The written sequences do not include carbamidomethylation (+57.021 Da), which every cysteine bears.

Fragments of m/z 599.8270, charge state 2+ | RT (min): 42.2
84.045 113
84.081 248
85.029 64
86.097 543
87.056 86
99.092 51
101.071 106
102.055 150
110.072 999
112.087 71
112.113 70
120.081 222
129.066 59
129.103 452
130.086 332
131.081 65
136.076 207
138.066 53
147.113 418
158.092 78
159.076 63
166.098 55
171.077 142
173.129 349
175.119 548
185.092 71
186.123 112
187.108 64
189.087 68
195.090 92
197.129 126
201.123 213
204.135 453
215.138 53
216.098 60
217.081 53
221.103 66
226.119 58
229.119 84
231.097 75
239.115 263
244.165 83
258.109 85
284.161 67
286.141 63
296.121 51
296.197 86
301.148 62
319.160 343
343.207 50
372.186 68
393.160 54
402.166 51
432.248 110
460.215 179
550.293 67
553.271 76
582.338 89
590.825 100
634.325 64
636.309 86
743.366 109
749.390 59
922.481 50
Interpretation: HTSQVTILN(deam)GK
ID confidence: 99%
Mods: deamidation on N9; Elemental formula: C51H87N15O18; Error: +3.4 ppm; Bond coverage: 6 of 10; Protein match: TEP1-F (tep-1, Q7YTU0); Organism: Caenorhabditis elegans; Measured neutral mass: 1197.639 Da; Order not shown by the fragments: H1-T2, S3-V5, T6-I7
Peak annotations:
84.045	imm Q-NH3
84.081	imm K-NH3
86.097	imm L/I
101.071	imm Q
110.072	imm H
129.103	y1-H2O
130.086	y1-NH3
147.113	y1
171.077	int(TS-H2O)
173.129	int(VT-CO)
186.123	y2-H2O
187.108	y2-NH3
189.087	int(TS)
197.129	int(TI-H2O)
201.123	int(VT)
204.135	y2
215.138	int(TI)
216.098	int(SQ)
221.103	b2-H2O
229.119	int(LN(deam))
239.115	b2
286.141	int(LN(deam)G)
319.160	y3
432.248	y4
553.271	b5
590.825	precursor-H2O(2+)
636.309	b6-H2O
749.390	b7-H2O

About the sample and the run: The study covers Caenorhabditis elegans and Homo sapiens. Digested with trypsin. The peptide ions were fragmented by HCD; the mass spectrometer was Q Exactive HF.